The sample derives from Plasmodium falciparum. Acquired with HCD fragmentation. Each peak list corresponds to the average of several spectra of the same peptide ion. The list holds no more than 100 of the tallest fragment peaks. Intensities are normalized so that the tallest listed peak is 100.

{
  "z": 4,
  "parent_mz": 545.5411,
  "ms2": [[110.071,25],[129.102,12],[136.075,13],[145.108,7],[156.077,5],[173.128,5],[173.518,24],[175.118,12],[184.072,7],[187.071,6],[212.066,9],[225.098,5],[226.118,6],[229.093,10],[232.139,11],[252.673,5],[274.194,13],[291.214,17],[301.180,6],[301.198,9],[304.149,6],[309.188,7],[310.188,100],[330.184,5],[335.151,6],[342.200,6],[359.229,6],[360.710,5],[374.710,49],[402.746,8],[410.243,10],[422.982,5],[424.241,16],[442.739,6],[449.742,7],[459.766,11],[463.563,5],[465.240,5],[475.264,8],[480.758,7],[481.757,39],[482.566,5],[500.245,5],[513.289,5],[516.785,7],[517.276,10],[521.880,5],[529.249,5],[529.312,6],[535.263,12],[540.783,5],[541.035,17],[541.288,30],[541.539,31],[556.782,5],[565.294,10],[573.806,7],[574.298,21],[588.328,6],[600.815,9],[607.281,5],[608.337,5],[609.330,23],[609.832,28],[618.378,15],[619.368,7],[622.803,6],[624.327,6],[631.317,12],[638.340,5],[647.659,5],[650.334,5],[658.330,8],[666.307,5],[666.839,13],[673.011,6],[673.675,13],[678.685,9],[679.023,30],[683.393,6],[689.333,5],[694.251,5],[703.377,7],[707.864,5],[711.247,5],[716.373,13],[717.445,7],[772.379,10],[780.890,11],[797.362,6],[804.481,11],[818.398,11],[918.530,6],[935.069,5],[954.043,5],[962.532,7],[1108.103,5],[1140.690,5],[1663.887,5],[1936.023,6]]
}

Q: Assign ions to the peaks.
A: {"175.118": "y1+", "618.378": "y4+", "717.445": "y5+", "359.229": "y5++", "804.481": "y6+", "402.746": "y6++", "918.530": "y7+", "459.766": "y7++", "516.785": "y8++", "573.806": "y9++", "609.330": "y10++", "666.839": "y11++", "716.373": "y12++", "780.890": "y13++", "232.139": "b1+", "252.673": "b2++", "619.368": "b3+", "310.188": "b3++", "374.710": "b4++", "424.241": "b5++", "481.757": "b6++", "517.276": "b7++", "574.298": "b8++", "631.317": "b9++", "600.815": "y10-NH3++", "658.330": "y11-NH3++", "707.864": "y12-NH3++", "301.180": "b3-H2O++", "565.294": "b8-H2O++", "622.803": "b9-NH3++", "772.379": "b12-H2O++", "541.035": "precursor-H2O++++", "541.288": "precursor-NH3++++", "187.071": "int. DA", "229.093": "int. NN", "145.108": "tag ion", "541.539": "precursor-NH3++++ isotope", "609.832": "y10++ isotope"}

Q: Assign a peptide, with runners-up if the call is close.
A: (+144.10)-SK(+144.10)DEVDANNNSVNK(+144.10)GR - confident